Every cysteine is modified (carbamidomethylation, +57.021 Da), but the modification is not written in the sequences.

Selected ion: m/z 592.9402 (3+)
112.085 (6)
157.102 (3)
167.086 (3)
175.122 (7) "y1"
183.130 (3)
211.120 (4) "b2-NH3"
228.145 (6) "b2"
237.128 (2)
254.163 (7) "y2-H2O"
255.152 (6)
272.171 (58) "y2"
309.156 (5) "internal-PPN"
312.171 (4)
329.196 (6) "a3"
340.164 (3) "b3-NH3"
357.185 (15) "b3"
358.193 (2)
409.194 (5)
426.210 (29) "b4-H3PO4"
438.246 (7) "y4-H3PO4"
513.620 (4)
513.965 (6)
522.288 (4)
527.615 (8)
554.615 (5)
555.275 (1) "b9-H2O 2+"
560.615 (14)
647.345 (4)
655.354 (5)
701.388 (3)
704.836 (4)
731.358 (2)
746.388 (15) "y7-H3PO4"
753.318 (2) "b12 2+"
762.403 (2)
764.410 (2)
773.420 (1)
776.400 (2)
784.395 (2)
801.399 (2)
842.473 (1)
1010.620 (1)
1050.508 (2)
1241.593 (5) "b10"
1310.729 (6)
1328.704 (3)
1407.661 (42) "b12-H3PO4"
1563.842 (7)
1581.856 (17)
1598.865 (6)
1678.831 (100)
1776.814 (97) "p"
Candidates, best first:
1) RAES[Phospho]PRRPPNPS[Phospho]PR - firm, 99%
Modifications: phosphorylation on S4 and phosphorylation on S12 | Molecular formula: C67H115N27O26P2 | Monoisotopic mass: 1775.7982 Da | Mass error: +0.3 ppm | Share of listed intensity explained: 56% | Neutral mass: 1775.799 Da | Order not fixed by the main ion series: R1-A2, S4-N10, P11-S12

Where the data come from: The sample: organism: Hordeum vulgare; material: seed embryo; extract: phosphopeptide enrichment (HAMMOC). Proteolysis was carried out with trypsin. These spectra were measured on TripleTOF 5600.